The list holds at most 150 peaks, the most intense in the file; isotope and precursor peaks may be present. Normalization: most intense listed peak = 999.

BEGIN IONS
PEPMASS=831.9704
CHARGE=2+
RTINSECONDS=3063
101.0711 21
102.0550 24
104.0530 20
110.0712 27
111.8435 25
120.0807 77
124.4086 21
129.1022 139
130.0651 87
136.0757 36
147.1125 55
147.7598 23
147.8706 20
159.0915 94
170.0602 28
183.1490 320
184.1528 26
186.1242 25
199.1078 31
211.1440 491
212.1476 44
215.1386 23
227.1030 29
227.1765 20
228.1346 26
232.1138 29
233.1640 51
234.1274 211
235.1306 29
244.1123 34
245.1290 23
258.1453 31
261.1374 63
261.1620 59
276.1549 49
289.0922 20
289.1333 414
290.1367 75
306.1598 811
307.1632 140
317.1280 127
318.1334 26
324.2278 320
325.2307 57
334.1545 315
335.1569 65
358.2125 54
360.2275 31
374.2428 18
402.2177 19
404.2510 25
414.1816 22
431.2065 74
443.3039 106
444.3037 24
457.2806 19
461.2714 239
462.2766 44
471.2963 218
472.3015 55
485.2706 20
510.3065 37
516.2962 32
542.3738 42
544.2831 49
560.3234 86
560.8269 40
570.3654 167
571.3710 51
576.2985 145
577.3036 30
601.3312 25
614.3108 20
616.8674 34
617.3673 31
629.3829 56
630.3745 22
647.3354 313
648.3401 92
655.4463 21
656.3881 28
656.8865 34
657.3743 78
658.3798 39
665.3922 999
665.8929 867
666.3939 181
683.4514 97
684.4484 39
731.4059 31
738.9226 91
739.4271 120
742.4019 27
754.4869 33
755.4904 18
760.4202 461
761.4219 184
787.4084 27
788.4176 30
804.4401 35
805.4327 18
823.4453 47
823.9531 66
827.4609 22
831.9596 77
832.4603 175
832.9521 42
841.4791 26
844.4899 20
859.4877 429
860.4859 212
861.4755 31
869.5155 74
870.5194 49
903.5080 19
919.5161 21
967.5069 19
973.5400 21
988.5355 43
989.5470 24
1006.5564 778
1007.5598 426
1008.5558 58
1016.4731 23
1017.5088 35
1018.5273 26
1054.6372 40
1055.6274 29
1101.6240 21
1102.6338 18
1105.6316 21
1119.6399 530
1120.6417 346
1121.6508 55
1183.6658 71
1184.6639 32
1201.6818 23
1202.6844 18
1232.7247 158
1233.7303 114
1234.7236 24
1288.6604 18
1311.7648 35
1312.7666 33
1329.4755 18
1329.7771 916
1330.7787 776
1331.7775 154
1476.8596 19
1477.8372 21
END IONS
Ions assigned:
m/z 147.11: y1 +K
m/z 276.15: y2 +E
m/z 404.25: y3 +K
m/z 461.27: y4 +G
m/z 576.30: y5 +D
m/z 647.34: y6 +A
m/z 760.42: y7 +L
m/z 859.49: y8 +V
m/z 1006.56: y9 +F
m/z 1119.64: y10 +L
m/z 560.32: y10++
m/z 1232.72: y11 +L
m/z 616.87: y11++
m/z 1329.78: y12 +P
m/z 665.39: y12++
m/z 738.92: y13++ +F
m/z 334.15: b2 +WF
m/z 431.21: b3 +P
m/z 657.37: b5 +LL
m/z 804.44: b6 +F
m/z 903.51: b7 +V
m/z 129.10: y1-H2O
m/z 258.15: y2-H2O
m/z 742.40: y7-H2O
m/z 841.48: y8-H2O
m/z 1101.62: y10-H2O
m/z 1311.76: y12-H2O
m/z 656.39: y12-H2O++
m/z 306.16: a2
m/z 629.38: a5
m/z 823.45: prec-NH3++
m/z 183.15: int. PL-CO
m/z 186.12: int. GK
m/z 211.14: int. PL
m/z 227.18: int. LL
m/z 233.16: int. LF-CO
m/z 245.13: int. FP
m/z 261.16: int. LF
m/z 324.23: int. PLL
m/z 358.21: int. FPL
m/z 360.23: int. LFV
m/z 374.24: int. LLF
m/z 471.30: int. FPLL
m/z 570.37: int. PLLFV
m/z 683.45: int. PLLFVL
m/z 102.06: Imm-E
m/z 120.08: Imm-F
m/z 159.09: Imm-W
m/z 184.15: int. PL-CO isotope
m/z 212.15: int. PL isotope
m/z 307.16: a2 isotope
m/z 325.23: int. PLL isotope
m/z 335.16: b2 isotope
m/z 462.28: y4 isotope
m/z 472.30: int. FPLL isotope
m/z 560.83: y10++ isotope
m/z 571.37: int. PLLFV isotope
m/z 577.30: y5 isotope
m/z 617.37: y11++ isotope
m/z 648.34: y6 isotope
m/z 656.89: y12-H2O++ isotope
m/z 658.38: b5 isotope
m/z 665.89: y12++ isotope
m/z 666.39: y12++ 2nd isotope
m/z 684.45: int. PLLFVL isotope
m/z 739.43: y13++ isotope
m/z 761.42: y7 isotope
m/z 823.95: prec-NH3++ isotope
m/z 860.49: y8 isotope
m/z 1007.56: y9 isotope
m/z 1008.56: y9 2nd isotope
m/z 1102.63: y10-H2O isotope
m/z 1120.64: y10 isotope
m/z 1121.65: y10 2nd isotope
m/z 1233.73: y11 isotope
m/z 1234.72: y11 2nd isotope
m/z 1312.77: y12-H2O isotope
m/z 1330.78: y12 isotope
m/z 1331.78: y12 2nd isotope
Rank 1: WFPLLFVLADGKEK, probability 0.99
Modifications: none
Formula: C83H123N17O19
Precursor error: +4.9 ppm
Cleavages seen: 13 of 13
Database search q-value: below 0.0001
Taxon: Akkermansia muciniphila

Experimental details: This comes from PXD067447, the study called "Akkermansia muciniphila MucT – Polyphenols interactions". The sample material stems from Akkermansia muciniphila ATCC BAA-835. Recorded for this sample: strain: MucT (ATCC BAA-835); material: cells; medium: basal medium; treatment: vehicle control; time: 21 h. The digesting enzyme was trypsin. Run on Orbitrap Exploris 480, fragmented with HCD.